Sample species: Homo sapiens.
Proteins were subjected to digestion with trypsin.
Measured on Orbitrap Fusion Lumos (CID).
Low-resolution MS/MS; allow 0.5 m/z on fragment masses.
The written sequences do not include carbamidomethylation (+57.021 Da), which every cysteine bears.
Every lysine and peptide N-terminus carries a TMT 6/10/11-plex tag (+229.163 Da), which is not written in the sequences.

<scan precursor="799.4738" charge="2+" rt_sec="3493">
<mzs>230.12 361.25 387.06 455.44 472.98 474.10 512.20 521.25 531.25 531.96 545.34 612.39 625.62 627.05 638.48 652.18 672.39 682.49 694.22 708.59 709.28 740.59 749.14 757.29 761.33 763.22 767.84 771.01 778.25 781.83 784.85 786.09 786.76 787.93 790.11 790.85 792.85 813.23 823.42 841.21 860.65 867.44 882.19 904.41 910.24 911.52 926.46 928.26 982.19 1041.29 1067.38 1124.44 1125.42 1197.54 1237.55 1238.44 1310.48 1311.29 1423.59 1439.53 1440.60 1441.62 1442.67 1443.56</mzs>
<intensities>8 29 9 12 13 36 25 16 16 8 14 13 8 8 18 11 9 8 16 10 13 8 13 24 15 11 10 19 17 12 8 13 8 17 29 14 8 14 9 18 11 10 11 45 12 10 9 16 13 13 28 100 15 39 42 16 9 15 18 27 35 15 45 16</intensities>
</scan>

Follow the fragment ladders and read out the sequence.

Neutral mass 1596.933 Da (precursor m/z 799.4738, 2+).

With water plus a proton (19.018) as the starting point, the y ladder from the C-terminus reads:
y? 757.29: +738.27 = a gap, not read here
y? 904.41: +147.12 = F
y? 1067.38: +162.97 = Y
y? 1124.44: +57.06 = G
y? 1237.55: +113.11 = L/I
MH+ minus the last y ion: 360.39 = M with the terminal +229.16

b series (read from the N-terminus; start 1.007, a proton):
b2 474.10: +473.09 = perhaps D + E, or F + P, or L/I + M, or M(+15.99) + P, after taking off the terminal +229.16 (order unknown)
b3 531.25: +57.15 = G
b4 694.22: +162.97 = Y
b5 841.21: +146.99 = F
b6 928.26: +87.05 = S
b7 1041.29: +113.03 = L/I
b? 1197.54: +156.25 = perhaps R, or G + V (order unknown)
b? 1310.48: +112.94 = L/I
b? 1423.59: +113.11 = L/I
MH+ - H2O - last b ion: 156.34 = R

These steps get as far as MLGYFSL(156.25 Da)LLR, leaving the gaps open. L = Leu or Ile.

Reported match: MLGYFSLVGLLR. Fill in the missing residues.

- VG: calculated 156.090, observed 156.25
Peptide mass: 1596.926 Da (calculated).

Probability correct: 0.99
Explained peaks: 757.29 is y7, 904.41 is y8, 1067.38 is y9, 1124.44 is y10, 1237.55 is y11, 474.10 is b2, 531.25 is b3, 694.22 is b4, 841.21 is b5, 928.26 is b6, 1041.29 is b7, 1197.54 is b9, 1310.48 is b10, 1423.59 is b11, 910.24 is b6-H2O, 813.23 is a5, 1125.42 is y10 M+1, 1238.44 is y11 M+1